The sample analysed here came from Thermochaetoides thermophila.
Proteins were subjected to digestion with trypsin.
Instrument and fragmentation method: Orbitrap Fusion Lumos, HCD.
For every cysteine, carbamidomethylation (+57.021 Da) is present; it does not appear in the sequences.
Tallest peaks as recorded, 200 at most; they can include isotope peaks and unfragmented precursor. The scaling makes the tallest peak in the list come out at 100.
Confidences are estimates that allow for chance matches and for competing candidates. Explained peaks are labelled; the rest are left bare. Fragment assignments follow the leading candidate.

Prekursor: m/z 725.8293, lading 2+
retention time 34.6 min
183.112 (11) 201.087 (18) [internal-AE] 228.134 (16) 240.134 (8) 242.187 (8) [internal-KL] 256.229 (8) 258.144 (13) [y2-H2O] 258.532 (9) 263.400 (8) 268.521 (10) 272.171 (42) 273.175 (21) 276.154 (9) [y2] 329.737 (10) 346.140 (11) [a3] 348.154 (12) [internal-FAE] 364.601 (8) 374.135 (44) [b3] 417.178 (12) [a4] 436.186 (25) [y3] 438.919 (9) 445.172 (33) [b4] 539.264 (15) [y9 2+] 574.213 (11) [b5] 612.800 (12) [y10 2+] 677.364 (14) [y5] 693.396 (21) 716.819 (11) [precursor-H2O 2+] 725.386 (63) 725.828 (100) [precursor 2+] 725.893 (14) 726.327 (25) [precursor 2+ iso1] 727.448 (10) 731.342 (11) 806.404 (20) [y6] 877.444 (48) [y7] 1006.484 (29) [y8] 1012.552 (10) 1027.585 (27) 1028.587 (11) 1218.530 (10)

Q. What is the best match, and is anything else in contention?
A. (-17.03)-QDFAEAEKLCEK (prob. 0.99)

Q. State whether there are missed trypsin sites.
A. Uncut after K8; total 1.

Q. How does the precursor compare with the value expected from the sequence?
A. That is an error of -0.4 ppm, since the calculated m/z is 725.8296.